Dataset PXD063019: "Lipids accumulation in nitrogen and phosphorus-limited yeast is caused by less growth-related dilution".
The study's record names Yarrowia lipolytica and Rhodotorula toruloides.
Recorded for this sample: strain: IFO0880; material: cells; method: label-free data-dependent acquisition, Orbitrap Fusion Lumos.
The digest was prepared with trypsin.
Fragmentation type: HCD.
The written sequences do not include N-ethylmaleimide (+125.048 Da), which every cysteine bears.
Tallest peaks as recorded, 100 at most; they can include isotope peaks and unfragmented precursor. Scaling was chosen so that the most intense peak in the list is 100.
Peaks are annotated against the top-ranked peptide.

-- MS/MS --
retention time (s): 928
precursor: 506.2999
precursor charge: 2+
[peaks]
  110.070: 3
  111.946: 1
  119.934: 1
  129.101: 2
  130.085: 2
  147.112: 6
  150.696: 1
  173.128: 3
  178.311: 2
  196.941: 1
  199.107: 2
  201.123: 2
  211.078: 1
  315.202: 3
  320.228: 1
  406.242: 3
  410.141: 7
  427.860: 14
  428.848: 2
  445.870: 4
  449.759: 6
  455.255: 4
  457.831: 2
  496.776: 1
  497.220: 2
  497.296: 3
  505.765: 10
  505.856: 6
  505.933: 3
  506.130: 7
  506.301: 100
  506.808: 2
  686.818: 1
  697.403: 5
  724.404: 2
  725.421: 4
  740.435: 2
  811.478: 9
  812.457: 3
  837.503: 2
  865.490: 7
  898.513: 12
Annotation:
* 147.112 = y1 +K
* 315.202 = y3 +PA
* 740.435 = y7
* 811.478 = y8 +A
* 406.242 = y8^2
* 898.513 = y9 +S
* 449.759 = y9^2
* 201.123 = b2 +IS
* 697.403 = b7
* 865.490 = b9 +PA
* 129.101 = y1-H2O
* 130.085 = y1-NH3
* 173.128 = a2
* 497.296 = precursor-H2O^2
* 506.301 = precursor^2
Rank 1: ISATRPAPAK [99%]
Calculated mass: 1010.5873 Da
Matched intensity: 65%
Bonds covered: 5 of 9
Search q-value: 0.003
Observed mass: 1010.585 Da
Order not shown by the fragments: T4-A7, P8-A9